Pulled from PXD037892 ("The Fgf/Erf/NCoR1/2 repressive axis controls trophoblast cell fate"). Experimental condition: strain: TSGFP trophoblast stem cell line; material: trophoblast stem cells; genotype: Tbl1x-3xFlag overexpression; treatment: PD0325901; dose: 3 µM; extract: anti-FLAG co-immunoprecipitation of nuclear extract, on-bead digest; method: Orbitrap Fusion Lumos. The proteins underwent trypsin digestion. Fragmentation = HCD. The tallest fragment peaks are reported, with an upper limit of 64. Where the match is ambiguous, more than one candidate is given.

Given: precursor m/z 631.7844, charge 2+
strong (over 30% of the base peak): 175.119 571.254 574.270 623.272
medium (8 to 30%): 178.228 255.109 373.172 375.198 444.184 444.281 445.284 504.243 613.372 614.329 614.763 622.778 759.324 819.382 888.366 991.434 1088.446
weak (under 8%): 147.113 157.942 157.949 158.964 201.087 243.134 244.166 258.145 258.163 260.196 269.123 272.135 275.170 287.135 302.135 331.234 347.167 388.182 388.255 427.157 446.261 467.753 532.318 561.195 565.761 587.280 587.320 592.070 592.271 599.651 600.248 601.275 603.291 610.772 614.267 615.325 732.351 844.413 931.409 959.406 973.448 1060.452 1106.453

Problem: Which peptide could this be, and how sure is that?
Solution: DRGDSVEEAER
Chance of being right: 0.99

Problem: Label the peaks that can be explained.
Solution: 175.119 is y1, 201.087 is internal-EA, 255.109 is b2-NH3, 272.135 is b2, 287.135 is y2-NH3, 302.135 is internal-DSV, 375.198 is y3, 427.157 is b4-NH3, 444.184 is b4, 504.243 is y4, 565.761 is y10-NH3++, 574.270 is y10++, 622.778 is p-H2O++, 623.272 is p-NH3++, 732.351 is y6, 759.324 is b7, 819.382 is y7, 888.366 is b8, 931.409 is a9, 959.406 is b9, 991.434 is y9, 1060.452 is a10, 1088.446 is b10